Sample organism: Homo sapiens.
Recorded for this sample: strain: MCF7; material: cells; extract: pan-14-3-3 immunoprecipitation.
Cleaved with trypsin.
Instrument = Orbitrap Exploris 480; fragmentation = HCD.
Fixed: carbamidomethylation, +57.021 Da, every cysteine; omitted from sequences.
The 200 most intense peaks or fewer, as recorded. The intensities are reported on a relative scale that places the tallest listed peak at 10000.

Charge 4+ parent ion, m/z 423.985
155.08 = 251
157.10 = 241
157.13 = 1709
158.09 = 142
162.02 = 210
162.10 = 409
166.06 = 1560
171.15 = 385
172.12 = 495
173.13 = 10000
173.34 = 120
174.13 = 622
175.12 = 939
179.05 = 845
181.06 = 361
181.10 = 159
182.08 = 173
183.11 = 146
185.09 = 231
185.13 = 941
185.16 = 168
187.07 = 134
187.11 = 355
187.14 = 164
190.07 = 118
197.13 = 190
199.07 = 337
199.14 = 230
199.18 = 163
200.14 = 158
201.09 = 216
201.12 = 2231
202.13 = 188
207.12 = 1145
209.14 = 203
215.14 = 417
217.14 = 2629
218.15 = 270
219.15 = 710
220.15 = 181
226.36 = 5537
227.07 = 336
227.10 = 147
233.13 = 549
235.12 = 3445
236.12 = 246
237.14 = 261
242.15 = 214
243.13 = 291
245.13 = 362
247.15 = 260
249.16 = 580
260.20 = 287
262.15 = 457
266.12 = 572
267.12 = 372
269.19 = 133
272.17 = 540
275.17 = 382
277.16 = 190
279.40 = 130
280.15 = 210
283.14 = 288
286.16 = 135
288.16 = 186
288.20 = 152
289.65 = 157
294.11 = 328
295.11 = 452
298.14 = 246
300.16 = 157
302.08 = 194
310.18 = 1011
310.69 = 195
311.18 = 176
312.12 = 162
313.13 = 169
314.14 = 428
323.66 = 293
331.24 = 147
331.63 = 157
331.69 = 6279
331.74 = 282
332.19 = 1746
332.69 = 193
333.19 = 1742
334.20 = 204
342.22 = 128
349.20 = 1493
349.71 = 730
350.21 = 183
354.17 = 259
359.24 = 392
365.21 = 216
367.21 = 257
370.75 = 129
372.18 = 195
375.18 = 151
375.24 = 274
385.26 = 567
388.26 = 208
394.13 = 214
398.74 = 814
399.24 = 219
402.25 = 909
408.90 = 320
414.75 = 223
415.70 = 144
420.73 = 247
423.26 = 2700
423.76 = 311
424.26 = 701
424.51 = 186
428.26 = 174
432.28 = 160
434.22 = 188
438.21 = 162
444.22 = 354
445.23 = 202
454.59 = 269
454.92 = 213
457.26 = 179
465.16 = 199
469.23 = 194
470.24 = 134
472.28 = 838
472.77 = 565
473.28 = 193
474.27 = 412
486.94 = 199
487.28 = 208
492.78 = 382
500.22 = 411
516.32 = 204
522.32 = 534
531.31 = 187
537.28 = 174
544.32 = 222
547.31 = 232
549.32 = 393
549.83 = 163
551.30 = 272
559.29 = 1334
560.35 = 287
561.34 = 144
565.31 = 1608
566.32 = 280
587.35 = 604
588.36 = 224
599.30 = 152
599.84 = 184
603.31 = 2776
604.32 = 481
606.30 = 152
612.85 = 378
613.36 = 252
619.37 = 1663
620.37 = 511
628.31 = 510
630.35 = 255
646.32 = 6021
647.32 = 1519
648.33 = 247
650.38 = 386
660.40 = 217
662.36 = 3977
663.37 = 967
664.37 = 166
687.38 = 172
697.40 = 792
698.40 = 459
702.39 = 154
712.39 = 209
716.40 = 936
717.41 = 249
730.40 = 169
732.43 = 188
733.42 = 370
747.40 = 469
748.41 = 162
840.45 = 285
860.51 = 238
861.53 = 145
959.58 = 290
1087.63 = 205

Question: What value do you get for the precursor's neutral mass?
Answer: Mass (neutral) 1691.911 Da, computed as (m/z − 1.00728) × 4.

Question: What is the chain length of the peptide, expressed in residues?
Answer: 14 residues long.

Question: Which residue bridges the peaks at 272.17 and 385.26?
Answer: The residue matching the gap of 113.09 is leucine or isoleucine (L/I), residue mass 113.08.

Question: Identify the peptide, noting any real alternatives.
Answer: PHPHHQVLQPHLPR (confidence 99%)

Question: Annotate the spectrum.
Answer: 158.09 (y1-NH3), 175.12 (y1), 207.12 (y5(3+)), 235.12 (b2), 236.12 (b2 iso1), 272.17 (y2), 310.18 (y5(2+)), 372.18 (int(HPH)), 385.26 (y3), 408.90 (y10(3+)), 454.59 (y11(3+)), 454.92 (y11(3+) iso1), 469.23 (b4), 486.94 (y12(3+)), 487.28 (y12(3+) iso1), 522.32 (y4), 544.32 (y9(2+)), 599.30 (int(PHHQV)), 606.30 (b5), 612.85 (y10(2+)), 613.36 (y10(2+) iso1), 619.37 (y5), 620.37 (y5 iso1), 646.32 (b11-NH3(2+)), 712.39 (int(PHHQVL)), 730.40 (y6-NH3), 860.51 (y7), 959.58 (y8), 1087.63 (y9)